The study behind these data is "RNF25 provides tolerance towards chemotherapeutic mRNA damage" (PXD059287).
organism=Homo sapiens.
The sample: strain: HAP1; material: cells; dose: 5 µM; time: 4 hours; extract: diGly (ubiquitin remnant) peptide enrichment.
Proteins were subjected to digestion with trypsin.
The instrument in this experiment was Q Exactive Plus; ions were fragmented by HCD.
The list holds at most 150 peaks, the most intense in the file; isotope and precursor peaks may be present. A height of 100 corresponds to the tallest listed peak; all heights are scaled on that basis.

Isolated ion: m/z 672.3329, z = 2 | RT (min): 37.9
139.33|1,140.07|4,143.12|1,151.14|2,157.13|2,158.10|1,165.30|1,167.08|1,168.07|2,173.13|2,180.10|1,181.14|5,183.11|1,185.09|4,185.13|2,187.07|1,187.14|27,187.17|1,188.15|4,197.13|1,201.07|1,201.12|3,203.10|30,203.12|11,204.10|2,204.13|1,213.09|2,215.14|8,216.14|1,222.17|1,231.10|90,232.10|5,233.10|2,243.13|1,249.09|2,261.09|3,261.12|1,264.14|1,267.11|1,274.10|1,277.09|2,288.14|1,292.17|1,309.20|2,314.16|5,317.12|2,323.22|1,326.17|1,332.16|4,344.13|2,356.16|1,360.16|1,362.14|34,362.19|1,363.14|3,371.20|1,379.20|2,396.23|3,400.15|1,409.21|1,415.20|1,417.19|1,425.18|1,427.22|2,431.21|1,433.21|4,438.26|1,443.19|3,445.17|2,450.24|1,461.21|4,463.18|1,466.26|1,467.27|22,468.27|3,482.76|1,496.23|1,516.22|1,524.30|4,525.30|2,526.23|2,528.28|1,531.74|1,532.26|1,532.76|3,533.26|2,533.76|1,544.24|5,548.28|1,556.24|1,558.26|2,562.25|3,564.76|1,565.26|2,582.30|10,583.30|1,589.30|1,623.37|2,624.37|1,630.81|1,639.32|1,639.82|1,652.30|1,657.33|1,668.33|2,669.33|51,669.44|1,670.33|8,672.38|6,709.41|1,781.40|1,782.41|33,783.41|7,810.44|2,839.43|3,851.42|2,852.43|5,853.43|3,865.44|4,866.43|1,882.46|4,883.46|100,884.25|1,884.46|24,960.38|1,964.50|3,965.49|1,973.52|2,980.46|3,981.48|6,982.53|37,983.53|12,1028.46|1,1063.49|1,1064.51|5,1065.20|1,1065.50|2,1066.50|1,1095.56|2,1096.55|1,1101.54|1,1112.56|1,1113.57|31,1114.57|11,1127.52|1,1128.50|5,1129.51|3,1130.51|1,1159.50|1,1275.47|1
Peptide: TEMVTISDASQR(+6)
Probability correct: 0.99
Other possibilities: -
Modified residues: a heavy SILAC label on R12
Formula: C47[13C]6H92N16O22S
Precursor mass error: +1.4 ppm
Protein match: Band 4.1-like protein 2 (EPB41L2, O43491)
Residues: 875-886
Taxon: Homo sapiens
Assigned peaks:
173.13: internal VT-CO
181.14: y1
183.11: internal VT-H2O
187.07: internal DA
187.14: internal TI-CO
188.15: internal TI-CO isotope
197.13: internal TI-H2O
201.12: internal VT
203.10: a2
204.10: a2 isotope
213.09: b2-H2O
215.14: internal TI
216.14: internal TI isotope
231.10: b2
232.10: b2 isotope
233.10: internal EM-CO
261.09: internal EM
274.10: internal SDA
292.17: y2-NH3
309.20: y2
314.16: internal MVT-H2O
332.16: internal MVT
344.13: b3-H2O
360.16: internal EMV
362.14: b3
363.14: b3 isotope
379.20: y3-NH3
396.23: y3
433.21: a4
443.19: b4-H2O
450.24: y4-NH3
461.21: b4
467.27: y4
482.76: y9-H2O^2+
544.24: b5-H2O
562.25: b5
582.30: y5
583.30: y5 isotope
652.30: y6-NH3
657.33: b6-H2O
669.33: y6
670.33: y6 isotope
782.41: y7
783.41: y7 isotope
865.44: y8-H2O
866.43: y8-NH3
883.46: y8
884.46: y8 isotope
965.49: y9-NH3
982.53: y9
983.53: y9 isotope
1095.56: y10-H2O
1096.55: y10-NH3
1113.57: y10
1114.57: y10 isotope